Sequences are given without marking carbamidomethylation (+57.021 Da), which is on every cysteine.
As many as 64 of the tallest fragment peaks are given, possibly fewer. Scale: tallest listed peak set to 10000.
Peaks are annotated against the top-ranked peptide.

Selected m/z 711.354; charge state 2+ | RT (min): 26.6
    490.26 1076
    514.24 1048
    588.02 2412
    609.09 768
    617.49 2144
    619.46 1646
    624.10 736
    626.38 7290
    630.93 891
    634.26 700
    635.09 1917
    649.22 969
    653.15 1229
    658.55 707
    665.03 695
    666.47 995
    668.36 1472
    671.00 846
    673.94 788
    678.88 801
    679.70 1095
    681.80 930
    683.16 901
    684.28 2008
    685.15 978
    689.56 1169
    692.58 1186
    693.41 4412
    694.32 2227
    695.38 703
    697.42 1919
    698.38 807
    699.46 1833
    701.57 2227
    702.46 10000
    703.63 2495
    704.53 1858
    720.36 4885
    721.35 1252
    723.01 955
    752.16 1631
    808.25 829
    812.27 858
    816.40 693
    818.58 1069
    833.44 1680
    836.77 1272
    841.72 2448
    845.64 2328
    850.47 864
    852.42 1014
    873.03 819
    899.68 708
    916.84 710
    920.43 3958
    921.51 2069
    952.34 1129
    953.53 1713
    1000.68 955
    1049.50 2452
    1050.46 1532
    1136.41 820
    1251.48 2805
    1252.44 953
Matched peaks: [(490.26, "y4+"), (619.46, "y5+ +E"), (720.36, "y6+ +T"), (833.44, "y7+ +I"), (920.43, "y8+ +S"), (1049.50, "y9+ +E"), (1136.41, "y10+ +S"), (1251.48, "y11+ +N(+0.98)"), (626.38, "y11++"), (816.40, "y7-NH3+"), (673.94, "y12-H2O++"), (684.28, "b7-H2O+"), (702.46, "prec-H2O++"), (685.15, "b7-H2O+ M+1"), (721.35, "y6+ M+1"), (921.51, "y8+ M+1"), (1050.46, "y9+ M+1"), (1252.44, "y11+ M+1")]
Ranking:
- GLN(+0.98)SESITEETLK | 0.98
Chemical formula: C59H100N14O26 | Theoretical neutral mass: 1420.6933 Da | Bonds covered: 8 of 12 | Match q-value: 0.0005 | Observed mass: 1420.693 Da

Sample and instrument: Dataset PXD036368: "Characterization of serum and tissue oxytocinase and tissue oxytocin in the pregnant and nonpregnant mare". Species: Equus caballus. Enzymatic digestion was performed using trypsin. Data were collected on Orbitrap Fusion. Expect fragment mass errors of up to 0.5 m/z.